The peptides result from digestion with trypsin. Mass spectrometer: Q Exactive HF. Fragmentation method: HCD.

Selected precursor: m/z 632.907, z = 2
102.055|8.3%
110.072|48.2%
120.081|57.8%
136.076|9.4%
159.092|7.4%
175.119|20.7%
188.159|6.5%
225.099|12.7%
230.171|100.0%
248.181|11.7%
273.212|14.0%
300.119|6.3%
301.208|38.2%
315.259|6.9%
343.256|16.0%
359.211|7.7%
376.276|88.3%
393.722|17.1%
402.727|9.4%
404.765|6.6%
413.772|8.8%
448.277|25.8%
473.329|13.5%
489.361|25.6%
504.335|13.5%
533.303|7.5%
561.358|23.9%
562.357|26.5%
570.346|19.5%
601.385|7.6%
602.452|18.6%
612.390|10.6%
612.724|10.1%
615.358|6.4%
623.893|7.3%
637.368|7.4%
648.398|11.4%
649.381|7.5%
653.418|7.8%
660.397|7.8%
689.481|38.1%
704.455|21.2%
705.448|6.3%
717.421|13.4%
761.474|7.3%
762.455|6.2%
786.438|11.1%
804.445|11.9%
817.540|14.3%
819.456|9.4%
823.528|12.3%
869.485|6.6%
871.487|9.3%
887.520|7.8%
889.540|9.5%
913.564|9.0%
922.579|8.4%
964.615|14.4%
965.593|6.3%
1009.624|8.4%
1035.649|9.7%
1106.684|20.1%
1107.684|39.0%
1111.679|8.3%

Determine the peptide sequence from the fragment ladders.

A precursor at m/z 632.907 with charge 2+ means a neutral mass of 1263.799 Da.

Start at 19.018 (water plus a proton) and follow the y series from the C-terminus:
y1 376.276: +357.258 = K(+229.16)
y2 504.335: +128.059 = Q
y4 704.455: +200.120 = a gap, perhaps L/I + S, or T + V
y5 817.540: +113.085 = L/I
y6 964.615: +147.075 = F
Remainder from the last y ion to MH+: 300.19 = A with the terminal +229.16

The b-ion series, read from the N-terminus, with a start of 1.007 (one proton):
b1 301.208: +300.201 = A with the terminal +229.16
b2 448.277: +147.069 = F
b3 561.358: +113.081 = L/I
b4 648.398: +87.040 = S
b5 761.474: +113.076 = L/I
b6 889.540: +128.066 = Q
Beyond the last b ion, up to the whole peptide (MH+, less water): 357.26 = K(+229.16)

The peptide assignment is [TMT6plex]-AFLSLQK[TMT6plex], for which the calculated mass is 1263.796 Da. The ladders do not distinguish L from I.

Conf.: secure
Annotation:
- y1, 376.276
- y2, 504.335
- y4, 704.455
- y5, 817.540
- y6, 964.615
- b1, 301.208
- b2, 448.277
- b3, 561.358
- b4, 648.398
- b5, 761.474
- b6, 889.540
- a1, 273.212
- precursor-H2O++, 623.893
- imm(F), 120.081
- tag ion, 230.171
Likely also present: [TMT6plex]-M[Oxidation]ALVGLGVSHSILK[TMT6plex], 3+, precursor 633.72. Ions: y2 489.361, b4 660.397, y4 689.481, b5 717.421, b7 887.520, y6 913.564